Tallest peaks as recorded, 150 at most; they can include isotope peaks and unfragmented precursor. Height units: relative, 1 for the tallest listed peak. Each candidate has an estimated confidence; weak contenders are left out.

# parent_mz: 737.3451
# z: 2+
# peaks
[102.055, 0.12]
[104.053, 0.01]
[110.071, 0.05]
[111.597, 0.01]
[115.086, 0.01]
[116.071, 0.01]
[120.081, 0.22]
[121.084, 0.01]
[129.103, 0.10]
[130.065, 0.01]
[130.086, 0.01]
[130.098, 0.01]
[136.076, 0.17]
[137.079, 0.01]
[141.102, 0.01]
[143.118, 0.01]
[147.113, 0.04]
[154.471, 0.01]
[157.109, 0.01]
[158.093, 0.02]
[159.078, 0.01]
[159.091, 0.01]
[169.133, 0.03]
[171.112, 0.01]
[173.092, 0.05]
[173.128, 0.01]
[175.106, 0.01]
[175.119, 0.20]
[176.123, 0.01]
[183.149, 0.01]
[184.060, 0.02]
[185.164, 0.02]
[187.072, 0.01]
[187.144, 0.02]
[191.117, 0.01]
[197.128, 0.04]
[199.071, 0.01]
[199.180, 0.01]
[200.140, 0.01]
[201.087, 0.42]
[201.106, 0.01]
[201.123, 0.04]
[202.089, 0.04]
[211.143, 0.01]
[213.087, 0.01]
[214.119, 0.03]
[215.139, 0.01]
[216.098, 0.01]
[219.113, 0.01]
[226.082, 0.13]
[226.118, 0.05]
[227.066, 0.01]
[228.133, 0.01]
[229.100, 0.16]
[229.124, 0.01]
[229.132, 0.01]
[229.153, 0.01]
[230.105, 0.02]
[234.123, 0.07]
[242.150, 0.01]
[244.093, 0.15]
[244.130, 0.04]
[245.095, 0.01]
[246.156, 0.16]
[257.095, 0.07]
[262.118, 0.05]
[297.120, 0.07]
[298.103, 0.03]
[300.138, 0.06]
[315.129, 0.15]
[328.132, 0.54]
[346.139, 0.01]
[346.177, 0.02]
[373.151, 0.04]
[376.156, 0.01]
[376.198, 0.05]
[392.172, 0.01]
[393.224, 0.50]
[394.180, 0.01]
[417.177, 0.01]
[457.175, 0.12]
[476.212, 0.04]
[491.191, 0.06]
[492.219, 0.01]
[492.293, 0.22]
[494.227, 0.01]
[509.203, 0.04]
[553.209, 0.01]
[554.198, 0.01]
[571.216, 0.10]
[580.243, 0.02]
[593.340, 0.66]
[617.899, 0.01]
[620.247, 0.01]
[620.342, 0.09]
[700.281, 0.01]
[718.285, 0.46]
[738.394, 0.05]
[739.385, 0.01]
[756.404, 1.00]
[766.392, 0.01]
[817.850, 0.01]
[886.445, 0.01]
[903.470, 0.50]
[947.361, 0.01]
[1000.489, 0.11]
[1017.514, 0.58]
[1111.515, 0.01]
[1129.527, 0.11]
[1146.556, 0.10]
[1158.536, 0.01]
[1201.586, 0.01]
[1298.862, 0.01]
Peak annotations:
| m/z | ion |
|---|---|
| 756.404 | y6 |
| 593.340 | y5 |
| 1017.514 | y8 |
| 328.132 | b3 |
| 393.224 | y3 |
| 903.470 | y7 |
| 718.285 | b6 |
| 201.087 | int. AE |
| 492.293 | y4 |
| 120.081 | imm. F |
| 175.119 | y1 |
| 136.076 | imm. Y |
| 246.156 | y2 |
| 229.100 | a2 |
| 244.093 | int. EN |
| 315.129 | int. AEN |
| 226.082 | int. EN-H2O |
| 457.175 | b4 |
| 102.055 | imm. E |
| 1000.489 | y8-NH3 |
| 1129.527 | y9-NH3 |
| 1146.556 | y9 |
| 571.216 | b5 |
| 257.095 | b2 |
| 234.123 | int. NF-CO |
| 297.120 | int. AEN-H2O |
| 300.138 | a3 |
| 262.118 | int. NF |
| 376.198 | y3-NH3 |
| 173.092 | int. AE-CO |
| 202.089 | int. AE M+1 |
| 201.123 | int. TV |
| 158.093 | y1-NH3 |
| 216.098 | int. EN-CO |
| 229.132 | y2-NH3 |
| 173.128 | int. TV-CO |
| 219.113 | int. FA |
| 700.281 | b6-H2O |
| 553.209 | b5-H2O |
| 121.084 | imm. F M+1 |
| 245.095 | int. EN M+1 |
| 176.123 | y1 M+1 |
| 191.117 | int. FA-CO |
| 886.445 | y7-NH3 |
| 157.109 | y1-H2O |
| 137.079 | imm. Y M+1 |
Assignment: C[Pyro-carbamidomethyl]LAENFYTVFAR 0.75
Precursor neutral mass: 1472.676 Da

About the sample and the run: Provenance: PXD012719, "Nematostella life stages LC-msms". Organism of origin: Nematostella vectensis. Protein digestion was performed with trypsin. Spectra were acquired on Q Exactive. Fragments with a clear isotope pattern were recalculated as singly charged ions.